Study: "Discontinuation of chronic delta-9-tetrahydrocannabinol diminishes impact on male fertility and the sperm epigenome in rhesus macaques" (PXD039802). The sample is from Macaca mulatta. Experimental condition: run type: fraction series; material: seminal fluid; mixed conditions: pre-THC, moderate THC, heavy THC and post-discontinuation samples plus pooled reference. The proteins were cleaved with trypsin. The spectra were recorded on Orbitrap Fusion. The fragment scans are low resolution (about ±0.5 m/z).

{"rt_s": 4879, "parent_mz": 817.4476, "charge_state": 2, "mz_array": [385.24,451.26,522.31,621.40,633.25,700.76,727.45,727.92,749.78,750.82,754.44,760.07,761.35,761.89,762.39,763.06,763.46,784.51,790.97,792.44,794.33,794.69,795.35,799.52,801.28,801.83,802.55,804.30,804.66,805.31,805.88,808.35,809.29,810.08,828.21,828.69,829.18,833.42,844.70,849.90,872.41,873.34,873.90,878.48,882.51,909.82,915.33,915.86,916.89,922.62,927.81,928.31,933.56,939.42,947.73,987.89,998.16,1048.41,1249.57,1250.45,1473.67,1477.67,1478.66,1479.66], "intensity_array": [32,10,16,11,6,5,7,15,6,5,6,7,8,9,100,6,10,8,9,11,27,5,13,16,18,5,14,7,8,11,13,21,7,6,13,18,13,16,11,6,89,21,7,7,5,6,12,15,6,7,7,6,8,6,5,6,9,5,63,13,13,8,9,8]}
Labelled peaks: 385.24 y3, 801.28 y7, 872.41 y8, 762.39 b5, 833.42 b6, 1249.57 b10, 808.35 precursor-18(2+), 873.34 y8+i, 1250.45 b10+i
Plausible peptides:
1) (tmtpro)-GTIADAPGFDPLR, probable
Mods: a TMTpro tag on the N-terminus
Elemental formula: C67[13C]7H117N17[15N]2O22
Precursor mass error: +0.6 ppm
Explained intensity: 43%
Backbone bonds with an ion: 3 of 12
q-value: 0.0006
Stretches of unproven order: G1-D5, P7-D10, P11-R13